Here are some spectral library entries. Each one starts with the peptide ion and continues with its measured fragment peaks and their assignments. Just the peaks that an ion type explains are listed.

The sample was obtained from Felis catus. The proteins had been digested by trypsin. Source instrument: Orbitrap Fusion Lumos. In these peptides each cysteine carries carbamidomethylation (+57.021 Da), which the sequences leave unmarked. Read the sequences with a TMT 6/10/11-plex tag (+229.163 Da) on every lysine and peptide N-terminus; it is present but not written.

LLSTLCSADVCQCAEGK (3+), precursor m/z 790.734
133.042 32 Imm-C(cam)
159.076 6 internal-SA
230.170 41 tag ion
274.103 20 internal-SAD
289.096 25 internal-CQ
315.258 8 a1+
343.253 21 b1+
376.275 30 y1+
433.296 93 y2+
434.133 16 internal-CSAD
452.230 7 y6-H2O++
456.337 23 b2+
543.369 21 b3+
544.328 13 y3-H2O+
562.338 63 y3+
616.422 6 a4+
626.406 26 b4-H2O+
633.375 69 y4+
644.416 63 b4+
729.503 9 a5+
739.490 16 b5-H2O+
757.499 82 b5+
793.405 70 y5+
889.535 9 a6+
904.437 20 y6-NH3+
917.530 41 b6+
921.464 22 y6+
986.548 10 b7-H2O+
1004.561 17 b7+
1064.470 5 y7-NH3+
1075.598 14 b8+
1081.491 36 y7+
1180.559 9 y8+
1190.624 100 b9+
1289.692 38 b10+
P(correct): 0.99

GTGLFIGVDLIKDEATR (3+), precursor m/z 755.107
120.081 53 Imm-F
175.119 34 y1+
230.170 100 tag ion
347.203 19 y3+
476.246 57 y4+
558.343 49 b4+
587.853 88 y8++
705.413 55 b5+
875.522 28 b7+
894.538 53 b13++
1045.093 20 b16++
1089.612 59 b9+
1445.812 22 y11+
P(correct): 0.99